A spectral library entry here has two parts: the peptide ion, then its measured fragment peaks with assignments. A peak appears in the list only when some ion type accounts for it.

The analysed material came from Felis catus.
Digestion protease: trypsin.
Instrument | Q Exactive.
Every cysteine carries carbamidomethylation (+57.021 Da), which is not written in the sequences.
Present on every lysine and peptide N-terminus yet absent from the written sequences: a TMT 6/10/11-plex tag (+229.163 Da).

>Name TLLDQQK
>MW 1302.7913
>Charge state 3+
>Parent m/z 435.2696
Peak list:
101.071: 165 imm Q
229.118: 50 internal-LD
230.170: 554 tag ion
244.092: 87 internal-DQ
244.157: 76 y2-NH3++
303.222: 93 a1
331.217: 520 b1
376.275: 852 y1
416.305: 164 a2
426.290: 76 b2-H2O
444.301: 999 b2
486.319: 37 y2-H2O
504.333: 289 y2
529.395: 64 a3
557.385: 337 b3
615.365: 147 y3-NH3
632.387: 26 y3
672.411: 319 b4
800.469: 26 b5
//
Certainty: 99%

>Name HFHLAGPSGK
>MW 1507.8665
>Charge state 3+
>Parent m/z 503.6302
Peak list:
110.072: 999 imm H
120.081: 77 imm F
155.082: 46 internal-GP
157.097: 26 internal-PS-CO
185.092: 19 internal-PS
223.156: 27 internal-HL-CO
230.170: 516 tag ion
251.150: 21 internal-HL
257.140: 67 internal-FH-CO
285.133: 20 internal-FH
309.195: 95 y4++
326.182: 441 b3++
337.705: 17 y5++
339.234: 81 a1
367.229: 382 b1
376.276: 92 y1
382.724: 95 b4++
418.242: 35 b5++
433.297: 184 y2
446.750: 18 b6++
486.303: 98 a2
514.298: 487 b2
520.330: 268 y3
617.383: 180 y4
623.362: 83 a3
651.357: 219 b3
674.404: 308 y5
745.440: 208 y6
764.438: 30 b4
835.473: 25 b5
858.527: 32 y7
//
Certainty: 99%

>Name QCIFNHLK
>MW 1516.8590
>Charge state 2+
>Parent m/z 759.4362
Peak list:
110.071: 354 imm H
120.081: 121 imm F
133.043: 22 imm C(cam)
230.170: 999 tag ion
330.233: 91 a1
358.227: 181 b1
376.275: 413 y1
489.359: 185 y2
490.265: 72 a2
518.258: 170 b2
603.347: 75 a3
626.419: 127 y3
631.341: 117 b3
740.453: 69 y4
750.935: 101 parent-NH3++
778.410: 89 b4
887.532: 73 y5
892.457: 155 b5
1001.512: 55 a6
1029.500: 103 b6
1142.587: 53 b7
//
Certainty: 99%